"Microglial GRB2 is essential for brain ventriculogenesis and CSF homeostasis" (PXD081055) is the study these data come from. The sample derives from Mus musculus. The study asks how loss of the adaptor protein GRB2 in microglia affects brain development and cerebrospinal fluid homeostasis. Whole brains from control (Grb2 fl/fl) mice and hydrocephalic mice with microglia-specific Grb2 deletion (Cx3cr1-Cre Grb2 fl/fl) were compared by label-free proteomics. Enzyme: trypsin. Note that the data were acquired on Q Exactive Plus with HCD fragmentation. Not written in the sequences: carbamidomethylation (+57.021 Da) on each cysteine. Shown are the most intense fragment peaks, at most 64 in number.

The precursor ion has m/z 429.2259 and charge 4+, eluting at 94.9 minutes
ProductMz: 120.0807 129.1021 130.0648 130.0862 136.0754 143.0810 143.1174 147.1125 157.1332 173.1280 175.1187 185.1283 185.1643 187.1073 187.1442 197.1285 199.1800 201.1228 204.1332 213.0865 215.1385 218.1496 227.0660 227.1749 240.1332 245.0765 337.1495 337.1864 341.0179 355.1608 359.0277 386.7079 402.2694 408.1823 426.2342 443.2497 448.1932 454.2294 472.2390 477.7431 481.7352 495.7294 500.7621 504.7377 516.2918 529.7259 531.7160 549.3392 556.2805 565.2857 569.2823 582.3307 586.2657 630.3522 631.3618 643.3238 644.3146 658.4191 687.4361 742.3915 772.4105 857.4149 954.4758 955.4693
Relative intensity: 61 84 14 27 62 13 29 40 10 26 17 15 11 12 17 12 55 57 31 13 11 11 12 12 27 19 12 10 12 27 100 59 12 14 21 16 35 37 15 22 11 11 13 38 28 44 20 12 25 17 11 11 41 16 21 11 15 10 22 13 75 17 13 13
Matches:
- EKDVLEDIPRWEGK	99%
Modified residues: none
Molecular formula: C76H120N20O25
Error: +0.7 ppm
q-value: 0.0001
Protein's organism: Mus musculus
Residues the ladder does not order: E1-V4, P9-E12
Ion assignments:
129.10 y(1)-H2O
130.09 y(1)-NH3
147.11 y(1)
187.11 y(2)-NH3
204.13 y(2)
240.13 b(2)-H2O
355.16 b(3)-H2O
386.71 y(6)^2
443.25 y(7)^2
454.23 b(4)-H2O
472.24 b(4)
500.76 y(8)^2
556.28 y(9)-H2O^2
565.29 y(9)^2
569.28 internal PRWE
772.41 y(6)